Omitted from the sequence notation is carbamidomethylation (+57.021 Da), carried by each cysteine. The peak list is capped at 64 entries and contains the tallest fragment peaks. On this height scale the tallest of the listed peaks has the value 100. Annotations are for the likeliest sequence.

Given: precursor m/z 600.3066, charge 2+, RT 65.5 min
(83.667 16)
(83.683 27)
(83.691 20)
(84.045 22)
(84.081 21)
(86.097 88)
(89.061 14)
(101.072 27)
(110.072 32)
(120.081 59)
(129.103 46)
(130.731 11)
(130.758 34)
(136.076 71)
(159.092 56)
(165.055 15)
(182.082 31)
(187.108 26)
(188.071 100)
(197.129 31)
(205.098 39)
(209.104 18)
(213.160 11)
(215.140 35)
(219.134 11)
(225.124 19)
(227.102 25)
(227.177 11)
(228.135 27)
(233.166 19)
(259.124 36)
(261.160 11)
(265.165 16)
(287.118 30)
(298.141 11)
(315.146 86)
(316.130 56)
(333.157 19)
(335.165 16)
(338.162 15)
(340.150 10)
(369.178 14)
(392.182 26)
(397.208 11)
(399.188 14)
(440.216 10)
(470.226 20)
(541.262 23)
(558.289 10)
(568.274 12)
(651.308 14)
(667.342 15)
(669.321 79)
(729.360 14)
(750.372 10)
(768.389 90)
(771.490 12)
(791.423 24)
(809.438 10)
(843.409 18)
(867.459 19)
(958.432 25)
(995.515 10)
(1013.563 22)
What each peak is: imm(E-H2O) (84.045); imm(Q) (101.072); imm(W) (159.092); y1 (205.098); internal-PEA (298.141); y2-H2O (315.146); y2-NH3 (316.130); y2 (333.157); internal-PEAA (369.178); b4 (399.188); internal-PEAAA (440.216); b5 (470.226); b6 (541.262); internal-PEAAAQ (568.274); b7-H2O (651.308); b7 (669.321); b8-H2O (750.372); b8 (768.389); b9 (867.459); b10 (995.515)
Sequence: TPEAAAQVVQW
P(correct): 99%
Mods: none
Molecular formula: C54H82N14O17
Monoisotopic mass: 1198.5982 Da
Share of listed intensity explained: 36%
Taxon: Homo sapiens
Observed mass: 1198.599 Da
Order not fixed by the main ion series: T1-A4

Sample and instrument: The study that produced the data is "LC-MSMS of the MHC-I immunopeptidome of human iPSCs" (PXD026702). Biological source: Homo sapiens. Peptides analyzed as is, no protease digest. Measured on Q Exactive HF.